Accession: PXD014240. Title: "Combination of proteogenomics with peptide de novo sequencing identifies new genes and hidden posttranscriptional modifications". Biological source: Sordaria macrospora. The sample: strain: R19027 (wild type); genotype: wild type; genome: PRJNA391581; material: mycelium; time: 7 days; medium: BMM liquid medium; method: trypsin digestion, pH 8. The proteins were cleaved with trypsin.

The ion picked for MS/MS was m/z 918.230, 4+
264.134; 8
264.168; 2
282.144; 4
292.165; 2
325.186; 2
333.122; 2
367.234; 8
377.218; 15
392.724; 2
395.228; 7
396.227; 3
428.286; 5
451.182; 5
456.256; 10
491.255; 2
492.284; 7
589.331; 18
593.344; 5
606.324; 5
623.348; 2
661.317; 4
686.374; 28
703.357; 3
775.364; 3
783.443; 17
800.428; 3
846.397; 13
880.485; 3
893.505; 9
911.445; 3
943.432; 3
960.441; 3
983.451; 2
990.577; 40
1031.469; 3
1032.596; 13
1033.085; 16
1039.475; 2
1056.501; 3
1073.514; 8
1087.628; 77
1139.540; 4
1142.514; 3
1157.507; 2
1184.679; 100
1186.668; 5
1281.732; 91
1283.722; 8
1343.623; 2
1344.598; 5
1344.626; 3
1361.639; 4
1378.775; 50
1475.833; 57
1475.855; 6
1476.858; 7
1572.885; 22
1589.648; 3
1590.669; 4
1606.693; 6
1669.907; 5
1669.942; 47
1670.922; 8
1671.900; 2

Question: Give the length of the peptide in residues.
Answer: It contains 35 residues.

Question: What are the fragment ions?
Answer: {"PPS-H2O internal": 264.134, "PPS internal": 282.144, "PPP internal": 292.165, "PLN internal": 325.186, "NSM internal": 333.122, "PPSI internal": 395.228, "PLNA internal": 396.227, "b4": 451.182, "y4": 456.256, "PPSIP internal": 492.284, "PPSIPP internal": 589.331, "PLNANL internal": 623.348, "b6": 661.317, "b7": 775.364, "b8": 846.397, "b9": 960.441, "y9": 990.577, "y20++": 1032.596, "b10-NH3": 1056.501, "b10": 1073.514, "y10": 1087.628, "y11": 1184.679, "y12": 1281.732, "b13-H2O": 1343.623, "b13-NH3": 1344.598, "b13-H2O M+1": 1344.626, "b13": 1361.639, "y13": 1378.775, "y14": 1475.833, "y15": 1572.885, "b15": 1606.693, "y16": 1669.942}

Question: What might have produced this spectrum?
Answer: AYTDPLNANLSNSMNPPSIPPPPPPPPPLNIPPSR
How sure: fairly confident, 90%

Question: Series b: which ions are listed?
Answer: b4, b6, b7, b8, b9, b10, b13 and b15.